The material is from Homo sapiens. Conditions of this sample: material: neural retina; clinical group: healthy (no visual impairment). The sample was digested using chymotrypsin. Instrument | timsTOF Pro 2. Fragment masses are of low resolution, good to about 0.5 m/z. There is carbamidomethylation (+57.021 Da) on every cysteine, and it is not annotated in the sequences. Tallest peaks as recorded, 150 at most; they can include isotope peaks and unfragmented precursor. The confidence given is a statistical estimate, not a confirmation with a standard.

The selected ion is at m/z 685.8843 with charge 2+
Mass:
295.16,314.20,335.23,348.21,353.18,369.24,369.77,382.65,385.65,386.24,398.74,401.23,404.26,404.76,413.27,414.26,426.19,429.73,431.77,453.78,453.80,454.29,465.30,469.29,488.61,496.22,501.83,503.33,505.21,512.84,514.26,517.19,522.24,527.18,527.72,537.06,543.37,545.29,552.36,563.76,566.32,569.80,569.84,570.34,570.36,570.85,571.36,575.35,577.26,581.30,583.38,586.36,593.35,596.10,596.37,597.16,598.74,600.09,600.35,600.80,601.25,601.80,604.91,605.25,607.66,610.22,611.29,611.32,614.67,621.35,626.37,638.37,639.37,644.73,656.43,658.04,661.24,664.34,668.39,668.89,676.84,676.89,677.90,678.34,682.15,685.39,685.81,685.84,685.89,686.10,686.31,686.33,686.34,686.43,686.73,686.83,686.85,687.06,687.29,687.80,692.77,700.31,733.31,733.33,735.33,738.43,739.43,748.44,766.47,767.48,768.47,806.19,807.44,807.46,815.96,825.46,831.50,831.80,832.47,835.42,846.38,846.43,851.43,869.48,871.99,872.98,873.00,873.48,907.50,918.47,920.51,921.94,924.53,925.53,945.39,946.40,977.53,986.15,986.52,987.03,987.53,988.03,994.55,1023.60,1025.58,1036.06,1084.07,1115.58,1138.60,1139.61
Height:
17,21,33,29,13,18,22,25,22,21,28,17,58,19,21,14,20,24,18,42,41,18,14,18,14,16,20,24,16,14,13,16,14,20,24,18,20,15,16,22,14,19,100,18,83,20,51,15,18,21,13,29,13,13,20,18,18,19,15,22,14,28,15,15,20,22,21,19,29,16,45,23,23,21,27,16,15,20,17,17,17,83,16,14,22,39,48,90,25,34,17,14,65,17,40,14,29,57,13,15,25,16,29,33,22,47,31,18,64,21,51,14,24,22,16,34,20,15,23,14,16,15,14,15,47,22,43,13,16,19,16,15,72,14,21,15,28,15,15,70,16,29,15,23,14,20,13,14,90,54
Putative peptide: RVPTANVSVVDLT (99%)
Error: -1.8 ppm
Intensity explained: 20%
Bond coverage: 11 of 12
Source protein: Glyceraldehyde-3-phosphate dehydrogenase (GAPDH, P04406)
Protein's organism: Homo sapiens
Precursor neutral mass: 1369.754 Da
Explained peaks:
335.23 → b(3)-18
348.21 → y(3)
353.18 → b(3)
454.29 → b(4)
569.84 → b(11)^2
621.35 → b(6)-18
626.37 → b(12)^2
639.37 → b(6)
676.89 → p-18^2
738.43 → b(7)
807.44 → b(8)-18
825.46 → b(8)
846.38 → y(8)
907.50 → b(9)-17
924.53 → b(9)
925.53 → b(9) isotope
1023.60 → b(10)
1115.58 → y(11)
1138.60 → b(11)
1139.61 → b(11) isotope